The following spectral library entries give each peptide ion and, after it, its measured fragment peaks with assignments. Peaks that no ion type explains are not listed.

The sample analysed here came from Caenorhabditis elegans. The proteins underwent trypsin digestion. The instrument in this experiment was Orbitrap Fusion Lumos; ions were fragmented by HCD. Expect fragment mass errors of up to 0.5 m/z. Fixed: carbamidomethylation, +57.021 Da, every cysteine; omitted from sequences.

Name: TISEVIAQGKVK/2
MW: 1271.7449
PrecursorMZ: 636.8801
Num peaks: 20
215.2 40 b2
246.2 5 y2
284.1 6 b3-H2O
302.1 6 b3
316.2 9 y6^2+
413.3 11 b4-H2O or y4-H2O
431.3 30 b4 or y4
502.4 7 a5
512.4 12 b5-H2O
530.0 47 y10^2+
559.2 10 y5
586.6 8 y11^2+
625.3 8 b6-H2O
627.9 18 parent-H2O^2+
630.4 50 y6
631.3 7 y6 isotope
696.5 10 b7-H2O
743.5 65 y7
842.5 29 y8 or b8
1058.6 100 y10
Confidence in the match: 99%

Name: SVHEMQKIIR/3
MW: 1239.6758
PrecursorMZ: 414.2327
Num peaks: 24
271.2 5 y2-NH3
288.2 42 y2
306.2 6 b3-H2O
324.2 14 b3
352.3 46 y8^3+
394.8 9 y6^2+
401.3 56 y3
402.4 12 y3 isotope
435.3 3 b4-H2O
453.2 22 b4
454.2 5 b4 isotope
459.5 14 y7^2+
528.0 100 y8^2+
529.4 33 y4
530.4 5 y4 isotope
584.3 7 b5
585.2 2 b5 isotope
657.5 13 y5
658.5 3 y5 isotope
712.3 5 b6
788.5 36 y6
789.5 9 y6 isotope
917.4 27 y7
918.5 10 y7 isotope
Confidence in the match: 99%

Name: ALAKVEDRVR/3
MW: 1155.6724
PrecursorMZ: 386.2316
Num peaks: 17
215.7 4 y3^2+
273.1 8 y4^2+
301.3 2 y7^3+
325.0 3 y8^3+
337.7 2 y5^2+
362.6 8 y9^3+
430.4 6 y3
451.4 28 y7^2+
478.2 9 y8-H2O^2+ or y8-NH3^2+
486.9 100 y8^2+
543.5 17 y9^2+
545.2 2 y4
657.4 3 y5-NH3
658.3 2 y5-NH3 isotope
756.4 7 y6-NH3
757.3 2 y6-NH3 isotope
773.4 2 y6
Confidence in the match: 99%

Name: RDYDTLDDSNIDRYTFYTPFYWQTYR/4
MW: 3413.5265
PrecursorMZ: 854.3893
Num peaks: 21
377.5 11 y5^2+
439.2 16 y3
458.9 13 y6^2+
550.3 25 b4 or y4-NH3
567.4 30 y4
568.3 11 y4 isotope
581.1 100 y8^2+
631.4 15 y9^2+
651.3 10 b5
753.2 84 y5
754.4 37 y5 isotope
790.5 12 b13^2+
872.3 13 b14^2+
879.4 19 b7
880.3 11 b7 isotope
916.5 57 y6
994.3 17 b8
996.1 87 b16^2+
1063.7 56 y7
1064.6 35 y7 isotope
1160.5 96 y8
Confidence in the match: 99%